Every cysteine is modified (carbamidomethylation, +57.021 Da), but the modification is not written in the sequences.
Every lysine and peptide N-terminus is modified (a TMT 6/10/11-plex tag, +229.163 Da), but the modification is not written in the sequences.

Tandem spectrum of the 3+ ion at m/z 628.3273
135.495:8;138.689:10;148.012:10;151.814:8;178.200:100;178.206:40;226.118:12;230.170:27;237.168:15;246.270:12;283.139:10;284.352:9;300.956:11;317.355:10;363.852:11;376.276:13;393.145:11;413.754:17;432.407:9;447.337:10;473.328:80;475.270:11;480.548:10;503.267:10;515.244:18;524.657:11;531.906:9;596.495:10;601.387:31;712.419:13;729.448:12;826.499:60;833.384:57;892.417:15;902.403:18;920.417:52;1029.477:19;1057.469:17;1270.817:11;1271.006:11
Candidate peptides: {"GSESQDSHPQGAPK": 0.99}
PTMs: only the fixed ones
Theoretical neutral mass: 1881.9586 Da
Explained intensity: 59%
Bond coverage: 8 of 13
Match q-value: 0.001
Protein match: Serine/threonine-protein kinase DCLK3 (Dclk3, Q8BWQ5)
Residues: 395-408
Precursor neutral mass: 1881.960 Da
Residues whose order the peaks leave open: G1-E3, S4-D6, G11-A12
Annotated peaks:
376.28: y1
473.33: y2
237.17: y2 2+
601.39: y4
729.45: y5
826.50: y6
413.75: y6 2+
503.27: b3
833.38: b6
920.42: b7
1057.47: b8
712.42: y5-NH3
902.40: b7-H2O
475.27: a3
892.42: a7
1029.48: a8
226.12: int PQ
283.14: int PQG
230.17: intact tag

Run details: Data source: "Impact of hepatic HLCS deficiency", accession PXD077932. Material from Mus musculus was analysed. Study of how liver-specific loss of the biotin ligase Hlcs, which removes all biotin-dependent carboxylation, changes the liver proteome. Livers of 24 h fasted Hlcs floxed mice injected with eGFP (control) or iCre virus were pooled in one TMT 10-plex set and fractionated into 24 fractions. The sample: run type: fraction series; material: liver; genotype: Hlcs floxed; time: 24 h fasted; tmt mix: eGFP-injected control and iCre-injected Hlcs liver knockout; fraction: 24. Proteins were cut into peptides with trypsin. The mass spectrometer used was Orbitrap Fusion Lumos, with HCD as the fragmentation method.